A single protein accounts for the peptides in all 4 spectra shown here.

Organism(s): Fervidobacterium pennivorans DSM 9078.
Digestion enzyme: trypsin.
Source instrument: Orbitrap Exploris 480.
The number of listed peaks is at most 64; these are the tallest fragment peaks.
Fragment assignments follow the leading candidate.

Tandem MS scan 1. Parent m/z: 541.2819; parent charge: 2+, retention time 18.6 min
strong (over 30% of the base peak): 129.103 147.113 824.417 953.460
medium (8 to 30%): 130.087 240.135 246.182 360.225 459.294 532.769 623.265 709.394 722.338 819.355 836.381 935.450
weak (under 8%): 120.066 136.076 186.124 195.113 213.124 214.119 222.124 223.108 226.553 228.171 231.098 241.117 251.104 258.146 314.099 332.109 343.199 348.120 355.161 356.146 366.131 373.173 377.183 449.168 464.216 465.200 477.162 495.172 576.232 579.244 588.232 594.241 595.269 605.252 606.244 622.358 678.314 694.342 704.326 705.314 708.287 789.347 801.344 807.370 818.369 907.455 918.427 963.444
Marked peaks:
m/z 147.113: y1
m/z 246.182: y2
m/z 360.225: y3
m/z 459.294: y4
m/z 622.358: y5
m/z 709.394: y6
m/z 824.417: y7
m/z 953.460: y8
m/z 258.146: b2
m/z 373.173: b3
m/z 623.265: b5
m/z 722.338: b6
m/z 836.381: b7
m/z 935.450: b8
m/z 129.103: y1-H2O
m/z 130.087: y1-NH3
m/z 228.171: y2-H2O
m/z 343.199: y3-NH3
m/z 240.135: b2-H2O
m/z 241.117: b2-NH3
m/z 355.161: b3-H2O
m/z 356.146: b3-NH3
m/z 606.244: b5-NH3
m/z 704.326: b6-H2O
m/z 705.314: b6-NH3
m/z 818.369: b7-H2O
m/z 819.355: b7-NH3
m/z 918.427: b8-NH3
m/z 694.342: a6
m/z 907.455: a8
m/z 532.769: precursor-NH3++
m/z 186.124: internal VN-CO
m/z 214.119: internal VN
m/z 223.108: internal SY-CO
m/z 251.104: internal SY
m/z 314.099: internal EDS-H2O
m/z 332.109: internal EDS
m/z 348.120: internal DSY-H2O
m/z 366.131: internal DSY
m/z 377.183: internal YVN
m/z 464.216: internal SYVN
m/z 465.200: internal DSYV
m/z 495.172: internal EDSY
m/z 136.076: imm Y
Call: KEDSYVNVK
Chance of being right: 99%
Other possibilities: none

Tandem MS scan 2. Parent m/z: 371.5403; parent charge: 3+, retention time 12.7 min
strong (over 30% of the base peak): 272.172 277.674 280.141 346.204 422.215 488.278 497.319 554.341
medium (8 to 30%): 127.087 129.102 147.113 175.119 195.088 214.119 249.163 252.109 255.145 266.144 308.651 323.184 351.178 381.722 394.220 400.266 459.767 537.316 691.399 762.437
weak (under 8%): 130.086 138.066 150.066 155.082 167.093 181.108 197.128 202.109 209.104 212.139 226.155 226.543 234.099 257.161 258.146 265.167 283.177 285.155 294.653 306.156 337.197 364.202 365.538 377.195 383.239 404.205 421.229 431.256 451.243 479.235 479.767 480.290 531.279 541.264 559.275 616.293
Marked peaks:
m/z 175.119: y1
m/z 272.172: y2
m/z 400.266: y3
m/z 497.319: y4
m/z 249.163: y4++
m/z 554.341: y5
m/z 277.674: y5++
m/z 691.399: y6
m/z 346.204: y6++
m/z 762.437: y7
m/z 381.722: y7++
m/z 431.256: y8++
m/z 459.767: y9++
m/z 488.278: y10++
m/z 195.088: b2
m/z 252.109: b3
m/z 351.178: b4
m/z 422.215: b5
m/z 559.275: b6
m/z 280.141: b6++
m/z 616.293: b7
m/z 308.651: b7++
m/z 421.229: b9++
m/z 255.145: y2-NH3
m/z 383.239: y3-NH3
m/z 480.290: y4-NH3
m/z 537.316: y5-NH3
m/z 479.767: y10-NH3++
m/z 234.099: b3-H2O
m/z 404.205: b5-H2O
m/z 541.264: b6-H2O
m/z 167.093: a2
m/z 323.184: a4
m/z 394.220: a5
m/z 531.279: a6
m/z 365.538: precursor-H2O+++
m/z 127.087: internal GP-CO
m/z 155.082: internal GP
m/z 181.108: internal AH-CO
m/z 209.104: internal AH
m/z 214.119: internal GGV
m/z 226.155: internal PK
m/z 283.177: internal GPK
m/z 285.155: internal GGVA
Call: HGGVAHGPKPR
Chance of being right: 99%
Other possibilities: none

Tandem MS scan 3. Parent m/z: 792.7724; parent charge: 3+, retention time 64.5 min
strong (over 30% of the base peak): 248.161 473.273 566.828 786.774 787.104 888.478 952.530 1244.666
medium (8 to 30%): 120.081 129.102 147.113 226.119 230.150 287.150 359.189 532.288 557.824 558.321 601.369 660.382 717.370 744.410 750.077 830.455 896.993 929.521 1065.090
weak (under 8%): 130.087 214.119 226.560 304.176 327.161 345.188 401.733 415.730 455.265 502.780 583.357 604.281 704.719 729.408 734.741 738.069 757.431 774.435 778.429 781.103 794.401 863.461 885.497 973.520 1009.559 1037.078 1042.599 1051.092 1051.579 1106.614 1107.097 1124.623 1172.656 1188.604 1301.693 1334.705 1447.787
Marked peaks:
m/z 147.113: y1
m/z 248.161: y2
m/z 473.273: y4
m/z 601.369: y5
m/z 863.461: y7
m/z 566.828: y9++
m/z 1334.705: y11
m/z 1447.787: y12
m/z 1037.078: y18++
m/z 304.176: b2
m/z 604.281: b5
m/z 717.370: b6
m/z 359.189: b6++
m/z 830.455: b7
m/z 415.730: b7++
m/z 929.521: b8
m/z 1042.599: b9
m/z 1244.666: b11
m/z 757.431: b13++
m/z 888.478: b15++
m/z 952.530: b16++
m/z 1065.090: b18++
m/z 129.102: y1-H2O
m/z 130.087: y1-NH3
m/z 230.150: y2-H2O
m/z 455.265: y4-H2O
m/z 583.357: y5-H2O
m/z 557.824: y9-H2O++
m/z 558.321: y9-NH3++
m/z 287.150: b2-NH3
m/z 1107.097: b19-NH3++
m/z 786.774: precursor-H2O+++
m/z 787.104: precursor-NH3+++
m/z 226.119: internal PQ
m/z 532.288: internal DIRF
m/z 120.081: imm F
Call: FREGNLIVLSDIRFDKPQTK
Chance of being right: 99%
Other possibilities: none

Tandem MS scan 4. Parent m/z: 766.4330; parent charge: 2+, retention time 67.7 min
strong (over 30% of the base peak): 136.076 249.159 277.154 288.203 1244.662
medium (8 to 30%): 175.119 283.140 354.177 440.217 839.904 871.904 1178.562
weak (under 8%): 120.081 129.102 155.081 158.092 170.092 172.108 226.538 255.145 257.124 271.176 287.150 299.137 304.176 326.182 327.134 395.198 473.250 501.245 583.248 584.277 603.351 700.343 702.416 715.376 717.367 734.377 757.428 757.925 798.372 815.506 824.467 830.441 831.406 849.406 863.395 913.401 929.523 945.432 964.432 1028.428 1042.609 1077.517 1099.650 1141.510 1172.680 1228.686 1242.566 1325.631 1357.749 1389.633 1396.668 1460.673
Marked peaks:
m/z 175.119: y1
m/z 288.203: y2
m/z 603.351: y5
m/z 702.416: y6
m/z 815.506: y7
m/z 1099.650: y10
m/z 1228.686: y11
m/z 304.176: b2
m/z 717.367: b6
m/z 830.441: b7
m/z 929.523: b8
m/z 1042.609: b9
m/z 1244.662: b11
m/z 1357.749: b12
m/z 158.092: y1-NH3
m/z 271.176: y2-NH3
m/z 287.150: b2-NH3
m/z 700.343: b6-NH3
m/z 757.428: precursor-H2O++
m/z 757.925: precursor-NH3++
m/z 120.081: imm F
Call: FREGNLIVLSDIR
Chance of being right: 99%
Other possibilities: none
Another precursor seems to contribute: IYYIPGQAFTIDDSKSSSM[+15.9949]R [z=3] - b2 277.154, b3 440.217, y5 583.248, y8 913.401, y9 1028.428, y10 1141.510, y11 1242.566, y12 1389.633, y13 1460.673

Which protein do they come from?
Large ribosomal subunit protein uL4 (rplD, H9UD96).

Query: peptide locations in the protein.
HGGVAHGPKPR (85-95), FREGNLIVLSDIR (118-130), FREGNLIVLSDIRFDKPQTK (118-137), KEDSYVNVK (160-168).

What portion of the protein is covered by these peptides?
covered=40; length=223 residues; coverage=18%